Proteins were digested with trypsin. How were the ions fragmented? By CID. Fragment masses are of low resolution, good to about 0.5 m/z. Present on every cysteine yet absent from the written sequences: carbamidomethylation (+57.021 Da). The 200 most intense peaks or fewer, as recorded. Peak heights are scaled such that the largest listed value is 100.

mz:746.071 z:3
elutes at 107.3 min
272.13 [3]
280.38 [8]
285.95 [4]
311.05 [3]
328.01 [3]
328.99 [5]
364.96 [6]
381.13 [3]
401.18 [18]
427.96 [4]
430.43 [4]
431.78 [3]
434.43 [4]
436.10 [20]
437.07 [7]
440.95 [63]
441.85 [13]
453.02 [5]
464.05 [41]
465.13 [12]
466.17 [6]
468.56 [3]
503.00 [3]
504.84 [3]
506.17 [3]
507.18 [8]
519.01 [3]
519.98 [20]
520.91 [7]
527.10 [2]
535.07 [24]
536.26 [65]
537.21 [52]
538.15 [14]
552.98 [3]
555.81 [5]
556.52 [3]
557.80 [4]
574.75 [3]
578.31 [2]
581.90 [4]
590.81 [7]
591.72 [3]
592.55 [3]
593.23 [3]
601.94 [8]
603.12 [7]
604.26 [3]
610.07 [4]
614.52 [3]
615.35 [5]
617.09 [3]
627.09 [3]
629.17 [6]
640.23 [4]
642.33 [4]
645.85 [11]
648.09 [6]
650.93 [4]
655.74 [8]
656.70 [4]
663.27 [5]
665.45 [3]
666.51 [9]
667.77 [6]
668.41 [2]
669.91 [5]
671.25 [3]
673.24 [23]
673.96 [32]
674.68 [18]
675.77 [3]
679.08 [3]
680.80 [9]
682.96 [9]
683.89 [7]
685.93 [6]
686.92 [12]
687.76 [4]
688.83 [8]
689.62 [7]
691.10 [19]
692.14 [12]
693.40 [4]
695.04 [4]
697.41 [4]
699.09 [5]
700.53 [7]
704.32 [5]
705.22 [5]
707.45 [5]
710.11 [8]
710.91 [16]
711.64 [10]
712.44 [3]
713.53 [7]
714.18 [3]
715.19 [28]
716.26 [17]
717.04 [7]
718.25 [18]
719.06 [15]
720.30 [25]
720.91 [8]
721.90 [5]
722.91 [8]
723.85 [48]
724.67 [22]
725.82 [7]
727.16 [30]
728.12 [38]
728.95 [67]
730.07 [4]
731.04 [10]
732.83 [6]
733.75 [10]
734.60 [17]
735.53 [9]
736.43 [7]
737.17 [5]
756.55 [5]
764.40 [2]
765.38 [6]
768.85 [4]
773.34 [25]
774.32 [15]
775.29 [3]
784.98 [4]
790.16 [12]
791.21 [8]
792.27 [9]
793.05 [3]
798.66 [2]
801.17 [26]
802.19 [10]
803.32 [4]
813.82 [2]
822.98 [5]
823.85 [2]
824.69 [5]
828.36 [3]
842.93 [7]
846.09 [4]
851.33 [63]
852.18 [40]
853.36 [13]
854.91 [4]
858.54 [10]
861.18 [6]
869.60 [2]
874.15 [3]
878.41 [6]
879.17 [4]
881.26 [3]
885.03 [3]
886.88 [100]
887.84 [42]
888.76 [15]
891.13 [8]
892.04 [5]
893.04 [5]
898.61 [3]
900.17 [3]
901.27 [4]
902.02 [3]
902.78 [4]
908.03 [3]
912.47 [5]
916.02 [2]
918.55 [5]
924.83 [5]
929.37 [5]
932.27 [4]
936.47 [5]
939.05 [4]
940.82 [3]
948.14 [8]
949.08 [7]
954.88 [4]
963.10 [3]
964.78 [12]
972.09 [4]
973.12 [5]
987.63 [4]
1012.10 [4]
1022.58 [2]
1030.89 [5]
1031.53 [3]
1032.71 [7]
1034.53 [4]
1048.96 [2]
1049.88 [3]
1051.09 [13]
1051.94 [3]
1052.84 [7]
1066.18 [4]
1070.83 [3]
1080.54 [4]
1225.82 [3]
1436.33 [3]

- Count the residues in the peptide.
  21 residues in total.

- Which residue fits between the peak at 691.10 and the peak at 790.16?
  A residue mass of 99.07, that of valine (V), matches the observed gap of 99.06.

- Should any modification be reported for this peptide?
  Yes, the following: cyclisation to pyroglutamate on the N-terminus.

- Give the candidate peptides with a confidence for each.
  (pyro)-QPVGVVGAVTPWNFPLAMITR
Confidence: good, 95%

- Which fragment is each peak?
  519.98	y4
801.17	y7
401.18	y7^2
723.85	y12^2
773.34	y13^2
886.88	y16^2
964.78	y18^2
364.96	b4
464.05	b5
691.10	b8
790.16	b9
891.13	b10
718.25	b14^2
436.10	a5
535.07	a6
673.24	y11^2 or b8-H2O
465.13	b5 iso1
520.91	y4 iso1
791.21	b9 iso1
802.19	y7 iso1
892.04	b10 iso1

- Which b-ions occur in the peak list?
  b4, b5, b8, b9, b10 and b14.

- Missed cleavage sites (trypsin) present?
  The peptide contains none.

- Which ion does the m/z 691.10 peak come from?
  m/z 691.10, ion b8, the first 8 residues (QPVGVVGA), charge 1+.